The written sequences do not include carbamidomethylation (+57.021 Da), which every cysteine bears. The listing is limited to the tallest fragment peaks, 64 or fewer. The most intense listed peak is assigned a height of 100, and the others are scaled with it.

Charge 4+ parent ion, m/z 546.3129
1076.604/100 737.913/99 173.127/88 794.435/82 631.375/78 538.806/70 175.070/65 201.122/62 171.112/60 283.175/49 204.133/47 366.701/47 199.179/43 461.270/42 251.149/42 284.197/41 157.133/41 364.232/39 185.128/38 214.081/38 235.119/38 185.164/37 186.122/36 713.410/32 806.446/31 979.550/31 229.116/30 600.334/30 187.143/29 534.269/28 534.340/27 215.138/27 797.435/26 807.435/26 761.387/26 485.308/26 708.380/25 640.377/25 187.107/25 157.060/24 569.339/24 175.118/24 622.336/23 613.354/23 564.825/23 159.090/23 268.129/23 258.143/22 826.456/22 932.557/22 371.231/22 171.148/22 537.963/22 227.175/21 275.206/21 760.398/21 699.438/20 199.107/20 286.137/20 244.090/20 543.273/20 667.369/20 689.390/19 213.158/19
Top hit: SSGILLHPTSLPGKYGIGSLGK
Reliability: 0.99
Theoretical neutral mass: 2181.2158 Da
Error: +3.1 ppm
Share of listed intensity explained: 46%
Neutral mass: 2181.222 Da
Ions assigned:
y11: 1076.604
y15 2+: 737.913
y8: 794.435
y7: 631.375
y11 2+: 538.806
b2: 175.070
internal PGK: 283.175
y2: 204.133
y5: 461.270
internal GIL: 284.197
internal LLH: 364.232
b3-H2O: 214.081
y2-H2O: 186.122
y16 2+: 806.446
y10: 979.550
y16-H2O 2+: 797.435
y2-NH3: 187.107
b2-H2O: 157.060
y18 3+: 613.354
internal PTS-H2O: 268.129
internal SGI: 258.143
y16 3+: 537.963
internal PTS: 286.137
y14 2+: 689.390

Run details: For digestion, trypsin was used. The measurements used Q Exactive Plus as the mass spectrometer and HCD for fragmentation.